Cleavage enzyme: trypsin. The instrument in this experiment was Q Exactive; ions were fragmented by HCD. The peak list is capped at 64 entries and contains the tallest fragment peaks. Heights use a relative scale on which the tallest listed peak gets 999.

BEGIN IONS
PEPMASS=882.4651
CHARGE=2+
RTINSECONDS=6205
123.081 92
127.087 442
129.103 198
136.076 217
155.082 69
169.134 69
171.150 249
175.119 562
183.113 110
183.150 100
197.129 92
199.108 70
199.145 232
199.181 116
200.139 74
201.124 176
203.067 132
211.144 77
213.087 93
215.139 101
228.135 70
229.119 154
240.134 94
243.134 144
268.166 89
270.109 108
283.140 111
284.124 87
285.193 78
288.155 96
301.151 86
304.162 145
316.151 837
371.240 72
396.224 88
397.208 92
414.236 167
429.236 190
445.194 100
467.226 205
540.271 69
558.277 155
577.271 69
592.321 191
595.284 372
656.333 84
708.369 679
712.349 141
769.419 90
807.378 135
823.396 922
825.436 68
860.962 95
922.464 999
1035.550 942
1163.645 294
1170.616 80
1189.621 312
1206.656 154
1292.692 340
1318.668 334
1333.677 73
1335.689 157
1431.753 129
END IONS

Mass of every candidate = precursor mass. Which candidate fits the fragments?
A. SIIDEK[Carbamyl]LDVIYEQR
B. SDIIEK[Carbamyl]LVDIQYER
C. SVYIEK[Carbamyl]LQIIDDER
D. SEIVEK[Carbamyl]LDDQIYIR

Candidate B.

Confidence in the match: 0.90
Peaks accounted for:
m/z 175.119: y1+
m/z 304.162: y2+
m/z 467.226: y3+
m/z 595.284: y4+
m/z 708.369: y5+
m/z 823.396: y6+
m/z 922.464: y7+
m/z 1035.550: y8+
m/z 1206.656: y9+
m/z 1335.689: y10+
m/z 203.067: b2+
m/z 316.151: b3+
m/z 429.236: b4+
m/z 558.277: b5+
m/z 577.271: y4-H2O+
m/z 1189.621: y9-NH3+
m/z 1318.668: y10-NH3+
m/z 1431.753: y11-NH3+
m/z 540.271: b5-H2O+
m/z 712.349: b6-NH3+
m/z 825.436: b7-NH3+
m/z 288.155: a3+
m/z 201.124: DI-CO internal
m/z 215.139: IE-CO internal
m/z 229.119: DI internal
m/z 243.134: IE internal
m/z 283.140: EK[Carbamyl]-H2O internal
m/z 285.193: K[Carbamyl]L internal
m/z 301.151: EK[Carbamyl] internal
m/z 396.224: IEK[Carbamyl]-H2O internal
m/z 414.236: IEK[Carbamyl] internal
m/z 136.076: immonium Y